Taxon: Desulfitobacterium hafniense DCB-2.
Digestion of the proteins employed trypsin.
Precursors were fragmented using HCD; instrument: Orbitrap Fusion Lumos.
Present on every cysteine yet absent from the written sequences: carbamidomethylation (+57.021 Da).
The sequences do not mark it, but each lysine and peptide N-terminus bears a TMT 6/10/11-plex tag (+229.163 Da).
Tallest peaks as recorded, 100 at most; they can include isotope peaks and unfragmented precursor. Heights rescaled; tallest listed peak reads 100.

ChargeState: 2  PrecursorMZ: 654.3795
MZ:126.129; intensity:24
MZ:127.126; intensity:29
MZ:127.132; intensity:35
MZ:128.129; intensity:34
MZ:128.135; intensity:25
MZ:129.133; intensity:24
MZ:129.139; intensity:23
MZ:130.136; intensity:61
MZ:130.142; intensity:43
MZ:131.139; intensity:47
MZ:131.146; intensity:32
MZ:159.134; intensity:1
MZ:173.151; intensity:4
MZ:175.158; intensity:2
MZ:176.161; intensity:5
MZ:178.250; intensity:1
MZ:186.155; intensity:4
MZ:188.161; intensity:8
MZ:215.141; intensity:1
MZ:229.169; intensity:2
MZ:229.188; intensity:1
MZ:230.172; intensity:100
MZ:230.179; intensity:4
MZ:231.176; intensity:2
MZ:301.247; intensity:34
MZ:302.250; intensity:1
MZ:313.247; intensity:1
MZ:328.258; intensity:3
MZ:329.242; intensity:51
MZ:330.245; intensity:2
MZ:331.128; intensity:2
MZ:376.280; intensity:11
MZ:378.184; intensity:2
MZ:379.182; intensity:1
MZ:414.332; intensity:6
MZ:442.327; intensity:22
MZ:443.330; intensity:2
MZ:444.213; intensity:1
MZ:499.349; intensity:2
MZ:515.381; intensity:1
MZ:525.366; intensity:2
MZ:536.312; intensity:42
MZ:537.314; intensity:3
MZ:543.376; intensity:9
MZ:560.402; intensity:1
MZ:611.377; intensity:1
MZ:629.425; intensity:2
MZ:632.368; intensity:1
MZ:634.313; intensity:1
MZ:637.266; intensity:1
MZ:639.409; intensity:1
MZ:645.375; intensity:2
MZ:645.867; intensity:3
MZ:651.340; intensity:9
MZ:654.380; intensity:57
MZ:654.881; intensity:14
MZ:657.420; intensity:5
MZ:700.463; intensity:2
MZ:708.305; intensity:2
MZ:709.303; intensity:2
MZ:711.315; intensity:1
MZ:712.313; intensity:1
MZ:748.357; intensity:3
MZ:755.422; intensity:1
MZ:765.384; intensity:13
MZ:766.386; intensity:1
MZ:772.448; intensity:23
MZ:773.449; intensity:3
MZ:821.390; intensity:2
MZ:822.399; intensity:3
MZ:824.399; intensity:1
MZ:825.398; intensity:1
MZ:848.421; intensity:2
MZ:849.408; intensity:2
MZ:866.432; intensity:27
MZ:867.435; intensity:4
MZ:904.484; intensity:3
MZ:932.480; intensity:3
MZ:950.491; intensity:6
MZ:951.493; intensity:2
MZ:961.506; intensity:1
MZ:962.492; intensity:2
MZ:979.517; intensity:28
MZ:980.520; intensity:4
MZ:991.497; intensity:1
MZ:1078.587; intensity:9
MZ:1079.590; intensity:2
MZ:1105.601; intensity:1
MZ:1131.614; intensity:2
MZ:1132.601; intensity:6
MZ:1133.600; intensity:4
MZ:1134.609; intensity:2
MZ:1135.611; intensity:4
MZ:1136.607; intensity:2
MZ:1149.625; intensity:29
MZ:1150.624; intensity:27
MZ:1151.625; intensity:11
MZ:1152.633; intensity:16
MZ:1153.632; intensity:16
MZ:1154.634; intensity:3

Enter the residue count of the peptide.
7 residues in total.

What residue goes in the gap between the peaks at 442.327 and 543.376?
Taking the difference yields 101.049, in agreement with threonine (T), residue mass 101.048.

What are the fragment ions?
y1 376.280
y2 536.312
y3 651.340
y4 765.384
y5 866.432
y6 979.517
b1 329.242
b2 442.327
b3 543.376
b4 657.420
b5 772.448
b6 932.480
y3-NH3 634.313
y4-NH3 748.357
y5-H2O 848.421
y5-NH3 849.408
y6-H2O 961.506
y6-NH3 962.492
b3-H2O 525.366
b4-H2O 639.409
b5-NH3 755.422
a1 301.247
a2 414.332
a3 515.381
a4 629.425
a6 904.484
prec-H2O(2+) 645.375
prec-NH3(2+) 645.867
prec(2+) 654.380
IT internal 215.141
TND internal 331.128
ITND internal 444.213
intact tag 230.172
reporter 126.129
reporter 127.126
reporter 127.132
reporter 128.129
reporter 128.135
reporter 129.133
reporter 129.139
reporter 130.136
reporter 130.142
reporter 131.139
reporter 131.146
intact tag+i 231.176
a1+i 302.250
b1+i 330.245
b2+i 443.330
y2+i 537.314
prec(2+)+i 654.881
y4+i 766.386
b5+i 773.449
y5+i 867.435
y6+i 980.520

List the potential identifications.
VITNDCK
ID confidence: near certain, 99%

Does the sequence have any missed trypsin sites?
Zero.

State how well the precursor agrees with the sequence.
With a calculated m/z of 654.3733, the error comes to +9.5 ppm.